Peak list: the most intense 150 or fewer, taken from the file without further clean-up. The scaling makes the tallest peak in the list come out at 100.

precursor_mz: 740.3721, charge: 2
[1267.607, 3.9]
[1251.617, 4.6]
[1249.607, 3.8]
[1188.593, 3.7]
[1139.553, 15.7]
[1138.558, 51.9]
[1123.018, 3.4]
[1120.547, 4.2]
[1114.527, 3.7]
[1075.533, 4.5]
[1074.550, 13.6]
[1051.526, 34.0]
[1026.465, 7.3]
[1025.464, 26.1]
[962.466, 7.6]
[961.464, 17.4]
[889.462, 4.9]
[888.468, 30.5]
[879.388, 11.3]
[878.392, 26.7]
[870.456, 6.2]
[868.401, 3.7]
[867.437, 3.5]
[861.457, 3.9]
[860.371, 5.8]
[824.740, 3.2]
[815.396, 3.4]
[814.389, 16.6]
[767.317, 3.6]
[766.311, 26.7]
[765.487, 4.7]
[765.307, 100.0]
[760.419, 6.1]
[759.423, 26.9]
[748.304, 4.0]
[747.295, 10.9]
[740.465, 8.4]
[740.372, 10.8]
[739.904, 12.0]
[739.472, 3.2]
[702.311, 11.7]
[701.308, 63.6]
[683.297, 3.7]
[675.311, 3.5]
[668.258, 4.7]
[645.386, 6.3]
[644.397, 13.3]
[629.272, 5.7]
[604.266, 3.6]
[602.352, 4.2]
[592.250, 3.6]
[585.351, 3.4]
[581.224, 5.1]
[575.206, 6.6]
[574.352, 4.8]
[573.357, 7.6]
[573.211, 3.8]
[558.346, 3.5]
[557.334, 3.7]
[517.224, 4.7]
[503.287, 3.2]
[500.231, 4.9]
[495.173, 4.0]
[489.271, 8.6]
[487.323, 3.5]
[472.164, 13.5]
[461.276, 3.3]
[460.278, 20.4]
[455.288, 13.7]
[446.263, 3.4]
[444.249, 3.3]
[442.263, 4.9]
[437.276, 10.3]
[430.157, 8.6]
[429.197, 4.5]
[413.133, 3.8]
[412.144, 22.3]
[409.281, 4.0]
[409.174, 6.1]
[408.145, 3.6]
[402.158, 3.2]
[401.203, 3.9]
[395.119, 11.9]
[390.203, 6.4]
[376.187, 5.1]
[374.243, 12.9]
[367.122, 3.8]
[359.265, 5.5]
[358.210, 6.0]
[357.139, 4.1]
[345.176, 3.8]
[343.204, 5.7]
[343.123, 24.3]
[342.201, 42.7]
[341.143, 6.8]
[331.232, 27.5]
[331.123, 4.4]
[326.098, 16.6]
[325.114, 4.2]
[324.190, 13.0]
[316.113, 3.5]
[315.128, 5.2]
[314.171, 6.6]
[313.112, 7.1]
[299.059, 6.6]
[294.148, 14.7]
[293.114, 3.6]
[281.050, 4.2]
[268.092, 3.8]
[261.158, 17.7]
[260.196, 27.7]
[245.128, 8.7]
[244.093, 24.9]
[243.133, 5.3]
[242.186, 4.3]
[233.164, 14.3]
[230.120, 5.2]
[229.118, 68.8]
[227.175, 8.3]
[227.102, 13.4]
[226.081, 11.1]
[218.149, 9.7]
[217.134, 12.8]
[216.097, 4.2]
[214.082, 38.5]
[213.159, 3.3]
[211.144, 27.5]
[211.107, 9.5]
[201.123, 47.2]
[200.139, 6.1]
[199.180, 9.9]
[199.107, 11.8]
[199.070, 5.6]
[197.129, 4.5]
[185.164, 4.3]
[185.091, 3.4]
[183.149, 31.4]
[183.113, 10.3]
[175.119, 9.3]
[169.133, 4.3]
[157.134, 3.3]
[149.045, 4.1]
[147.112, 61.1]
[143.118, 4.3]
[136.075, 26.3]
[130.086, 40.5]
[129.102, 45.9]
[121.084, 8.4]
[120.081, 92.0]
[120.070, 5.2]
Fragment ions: imm(F) = 120.08; imm(F) iso1 = 121.08; y(1)-18 = 129.10; y(1)-17 = 130.09; y(1) = 147.11; internal-LP-28 = 183.15; internal-PS = 185.09; internal-VI-28 = 185.16; internal-IL-28 = 199.18; a(2) = 201.12; b(2)-18 = 211.11; internal-LP = 211.14; internal-VI = 213.16; internal-IL = 227.18; b(2) = 229.12; b(2) iso1 = 230.12; internal-LF-28 = 233.16; internal-LF = 261.16; y(2) = 294.15; b(3)-18 = 324.19; b(3) = 342.20; b(3) iso1 = 343.20; y(3)-64 = 345.18; internal-PSGD = 357.14; internal-FLP = 358.21; internal-ILF = 374.24; y(3) = 409.17; b(4)-18 = 437.28; b(4) = 455.29; internal-PSGDD = 472.16; internal-ILFL = 487.32; y(5)-64 = 517.22; y(5) = 581.22; b(5) = 602.35; y(6) = 668.26; y(7)-64 = 701.31; y(7)-64 iso1 = 702.31; prec^2+ = 740.37; y(7)-18 = 747.30; y(7)-18 iso1 = 748.30; y(7) = 765.31; y(7) iso1 = 766.31; y(7) iso2 = 767.32; y(8)-64 = 814.39; y(8)-64 iso1 = 815.40; y(8)-18 = 860.37; y(8) = 878.39; y(8) iso1 = 879.39; y(9)-64 = 961.46; y(9)-64 iso1 = 962.47; y(9) = 1025.46; y(9) iso1 = 1026.47; y(10)-64 = 1074.55; y(10)-18 = 1120.55; y(10) = 1138.56; y(10) iso1 = 1139.55; y(11) = 1251.62
Putative IDs: {"EVILFLPSGDDM[Oxidation]K": "secure"}
Modifications: oxidation on M12
Elemental formula: C66H106N14O22S
Monoisotopic mass: 1478.7327 Da
Error: -2.0 ppm
Backbone bonds with an ion: 10 of 12
Residues the ladder does not order: E1-V2, G9-D10

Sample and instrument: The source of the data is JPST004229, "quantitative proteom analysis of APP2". The sample was sourced from Arabidopsis thaliana. Peptides were produced with trypsin as the protease. Spectra were acquired by HCD fragmentation; the instrument was Orbitrap Exploris 480.